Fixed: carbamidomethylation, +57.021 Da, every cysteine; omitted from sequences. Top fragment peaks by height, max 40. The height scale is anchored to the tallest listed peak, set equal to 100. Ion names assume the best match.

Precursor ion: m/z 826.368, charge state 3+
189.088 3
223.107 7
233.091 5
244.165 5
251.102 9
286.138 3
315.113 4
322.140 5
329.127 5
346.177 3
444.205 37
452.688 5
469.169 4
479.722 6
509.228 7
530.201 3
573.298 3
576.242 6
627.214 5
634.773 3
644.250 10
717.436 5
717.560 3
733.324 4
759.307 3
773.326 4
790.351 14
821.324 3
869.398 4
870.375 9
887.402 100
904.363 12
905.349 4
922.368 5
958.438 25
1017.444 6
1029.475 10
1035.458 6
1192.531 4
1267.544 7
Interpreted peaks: 244.165 y2, 573.298 y5, 733.324 y6, 790.351 y7, 887.402 y8, 444.205 y8²⁺, 958.438 y9, 479.722 y9²⁺, 1029.475 y10, 1192.531 y11, 576.242 b5, 821.324 b8, 922.368 b9, 1035.458 b10, 773.326 y7-NH3, 869.398 y8-H2O, 870.375 y8-NH3, 329.127 b3-H2O, 904.363 b9-H2O, 905.349 b9-NH3, 1017.444 b10-H2O, 1267.544 b12-H2O, 223.107 int YS-CO, 233.091 int YS-H2O, 251.102 int YS, 315.113 int PGC, 322.140 int SYA, 346.177 int MTI, 530.201 int PGCTN
Assignment: VSCTQGGMTIYSYAAPGCTNNPK
Conf.: almost certain, 99%
Modifications: only the fixed ones; Molecular formula: C103H161N29O36S3; Theoretical neutral mass: 2476.0821 Da; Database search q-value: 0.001; From protein: Counting factor-associated protein C (cfaC, Q86HB8); Residues: 178-200; Species: Dictyostelium discoideum; Precursor neutral mass: 2476.082 Da; Order not shown by the fragments: V1-Q5, G6-M8, Y11-S12, T19-N21, P22-K23

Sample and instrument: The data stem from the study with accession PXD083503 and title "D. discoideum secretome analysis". Sample: Dictyostelium discoideum. Recorded for this sample: material: culture supernatant (secretome); treatment: starvation; time: 6 h; medium: phosphate buffer-sorbitol with 100 µM CaCl2. Proteolytic enzyme: trypsin. Acquired on Q Exactive.